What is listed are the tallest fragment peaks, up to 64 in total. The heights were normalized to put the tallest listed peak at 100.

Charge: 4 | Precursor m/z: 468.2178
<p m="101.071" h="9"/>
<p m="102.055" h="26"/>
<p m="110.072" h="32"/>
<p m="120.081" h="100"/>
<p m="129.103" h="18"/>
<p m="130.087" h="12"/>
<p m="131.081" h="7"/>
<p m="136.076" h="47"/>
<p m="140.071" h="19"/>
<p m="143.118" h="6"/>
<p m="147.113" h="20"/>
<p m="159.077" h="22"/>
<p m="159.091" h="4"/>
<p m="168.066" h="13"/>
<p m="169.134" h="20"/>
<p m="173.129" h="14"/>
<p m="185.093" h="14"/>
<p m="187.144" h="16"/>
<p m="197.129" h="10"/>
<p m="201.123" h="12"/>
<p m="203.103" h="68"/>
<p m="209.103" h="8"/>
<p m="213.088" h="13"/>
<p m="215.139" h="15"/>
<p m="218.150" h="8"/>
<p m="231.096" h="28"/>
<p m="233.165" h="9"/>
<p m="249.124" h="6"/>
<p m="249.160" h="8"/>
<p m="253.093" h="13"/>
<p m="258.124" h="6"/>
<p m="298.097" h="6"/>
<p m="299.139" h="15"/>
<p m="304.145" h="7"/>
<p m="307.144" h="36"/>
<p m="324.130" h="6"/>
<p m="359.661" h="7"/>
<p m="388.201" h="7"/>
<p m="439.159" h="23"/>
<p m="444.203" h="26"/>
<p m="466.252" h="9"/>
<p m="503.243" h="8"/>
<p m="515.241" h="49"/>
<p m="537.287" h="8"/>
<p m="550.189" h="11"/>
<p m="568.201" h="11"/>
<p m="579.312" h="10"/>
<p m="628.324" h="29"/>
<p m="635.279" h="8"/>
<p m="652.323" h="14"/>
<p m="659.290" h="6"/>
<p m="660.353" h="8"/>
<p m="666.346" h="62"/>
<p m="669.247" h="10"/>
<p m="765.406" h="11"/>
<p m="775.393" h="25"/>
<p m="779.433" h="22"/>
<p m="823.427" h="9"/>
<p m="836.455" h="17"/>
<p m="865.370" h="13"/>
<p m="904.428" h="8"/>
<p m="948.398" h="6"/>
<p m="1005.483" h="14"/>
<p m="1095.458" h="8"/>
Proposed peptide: TEGEHDPVTEFIAHC[+57.0215]K
Confidence: confident, 99%
Theoretical neutral mass: 1868.8363 Da; Bond coverage: 10 of 15; Source protein: Negative elongation factor C/D (NELFCD, Q8IXH7); Location: 568-583; Stretches of unproven order: T1-E2, G3-D6, P7-V8
Identified fragments: y1 = 147.11, y2 = 307.14, y3 = 444.20, y4 = 515.24, y4++ = 258.12, y5 = 628.32, y6 = 775.39, y6++ = 388.20, y7 = 904.43, y8 = 1005.48, y8++ = 503.24, b2 = 231.10, b6 = 669.25, b8 = 865.37, b10 = 1095.46, y1-H2O = 129.10, y1-NH3 = 130.09, b2-H2O = 213.09, b9-H2O = 948.40, a2 = 203.10, int. PV-CO = 169.13, int. VT-CO = 173.13, int. PV = 197.13, int. VT = 201.12, int. AH = 209.10, int. HD = 253.09, int. HC[+57.0215] = 298.10, int. GEH = 324.13, int. GEHD = 439.16, immonium E = 102.06, immonium H = 110.07, immonium F = 120.08

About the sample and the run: The analysed material came from Homo sapiens. The digesting enzyme was trypsin. The data were collected using HCD fragmentation.